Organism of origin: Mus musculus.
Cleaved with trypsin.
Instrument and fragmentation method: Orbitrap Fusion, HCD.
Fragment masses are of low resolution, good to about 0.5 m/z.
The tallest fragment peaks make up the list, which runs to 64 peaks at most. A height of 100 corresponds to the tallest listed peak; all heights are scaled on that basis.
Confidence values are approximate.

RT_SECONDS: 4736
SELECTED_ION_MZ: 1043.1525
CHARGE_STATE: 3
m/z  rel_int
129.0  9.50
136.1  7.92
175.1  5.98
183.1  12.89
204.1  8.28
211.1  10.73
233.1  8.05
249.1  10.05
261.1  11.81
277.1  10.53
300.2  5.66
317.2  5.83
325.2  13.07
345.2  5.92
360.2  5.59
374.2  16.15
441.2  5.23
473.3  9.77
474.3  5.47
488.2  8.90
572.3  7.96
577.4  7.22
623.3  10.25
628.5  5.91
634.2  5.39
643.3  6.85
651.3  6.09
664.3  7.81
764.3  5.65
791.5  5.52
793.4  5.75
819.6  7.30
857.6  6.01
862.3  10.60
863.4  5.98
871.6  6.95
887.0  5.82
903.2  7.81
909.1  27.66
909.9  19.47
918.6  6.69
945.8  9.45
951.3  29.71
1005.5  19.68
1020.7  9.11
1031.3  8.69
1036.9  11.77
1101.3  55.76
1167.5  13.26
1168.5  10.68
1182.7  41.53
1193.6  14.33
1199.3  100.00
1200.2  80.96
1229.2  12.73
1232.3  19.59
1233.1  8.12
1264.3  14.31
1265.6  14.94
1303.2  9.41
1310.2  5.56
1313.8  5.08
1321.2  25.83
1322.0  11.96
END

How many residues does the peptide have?
26 residues long.

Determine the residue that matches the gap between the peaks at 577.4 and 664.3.
They sit 86.9 apart, and that matches serine (S) (residue mass 87.0).

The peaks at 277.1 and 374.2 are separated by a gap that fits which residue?
The observed gap, 97.1, agrees with the residue mass of proline (P), 97.1.

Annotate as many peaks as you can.
129.0 (y1-H2O), 136.1 (immonium Y), 204.1 (y2), 249.1 (a2), 277.1 (b2), 300.2 (y3-NH3), 317.2 (y3), 374.2 (b3), 577.4 (y5), 664.3 (y6), 764.3 (b6), 793.4 (y7), 951.3 (y24+++), 1005.5 (y9), 1101.3 (y19++), 1182.7 (y20++), 1264.3 (y21++), 1321.2 (y22++)

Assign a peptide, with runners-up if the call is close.
FEPLNYYPSEYAEIDKYPDESPYIGK
Match confidence: very strong

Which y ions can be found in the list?
y2, y3, y5, y6, y7, y9, y19, y20, y21, y22 and y24.

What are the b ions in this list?
b2, b3 and b6.